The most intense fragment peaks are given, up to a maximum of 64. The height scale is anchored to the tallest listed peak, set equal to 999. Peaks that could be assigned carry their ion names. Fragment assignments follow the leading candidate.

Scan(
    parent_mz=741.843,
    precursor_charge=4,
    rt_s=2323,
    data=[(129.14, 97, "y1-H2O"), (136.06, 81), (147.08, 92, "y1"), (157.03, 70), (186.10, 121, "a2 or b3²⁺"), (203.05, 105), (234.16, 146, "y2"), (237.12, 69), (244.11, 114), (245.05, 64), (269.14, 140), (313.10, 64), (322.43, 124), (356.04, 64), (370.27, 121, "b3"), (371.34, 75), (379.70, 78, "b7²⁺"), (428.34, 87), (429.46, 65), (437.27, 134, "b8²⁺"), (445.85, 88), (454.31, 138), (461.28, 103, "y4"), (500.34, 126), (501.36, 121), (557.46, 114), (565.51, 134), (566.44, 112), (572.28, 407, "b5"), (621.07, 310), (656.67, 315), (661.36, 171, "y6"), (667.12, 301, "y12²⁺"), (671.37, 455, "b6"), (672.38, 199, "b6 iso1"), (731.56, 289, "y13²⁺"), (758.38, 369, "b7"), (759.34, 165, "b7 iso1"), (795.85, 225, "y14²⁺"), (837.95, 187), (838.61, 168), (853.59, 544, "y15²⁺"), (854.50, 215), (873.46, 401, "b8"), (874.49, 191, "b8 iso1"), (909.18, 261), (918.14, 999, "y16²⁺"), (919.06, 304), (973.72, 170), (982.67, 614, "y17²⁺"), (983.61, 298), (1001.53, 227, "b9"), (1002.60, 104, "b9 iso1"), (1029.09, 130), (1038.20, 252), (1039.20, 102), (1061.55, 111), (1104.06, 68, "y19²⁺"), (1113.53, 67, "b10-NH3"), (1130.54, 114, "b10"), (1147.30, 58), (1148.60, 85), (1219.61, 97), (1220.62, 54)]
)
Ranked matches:
- NVRSDVSDQEEDEESERCPVSINLSK 99%
Theoretical neutral mass: 2963.3414 Da
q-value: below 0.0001
Organism: Mus musculus
Residues the ladder does not order: N1-R3, S4-D5, S15-V20, S21-I22, N23-L24

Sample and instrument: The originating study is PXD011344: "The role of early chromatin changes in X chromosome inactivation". The origin of the sample is Mus musculus. Digestion of the proteins employed trypsin. Spectra were recorded on Orbitrap Fusion using HCD fragmentation. MS2 resolution: low (0.5 m/z tolerance).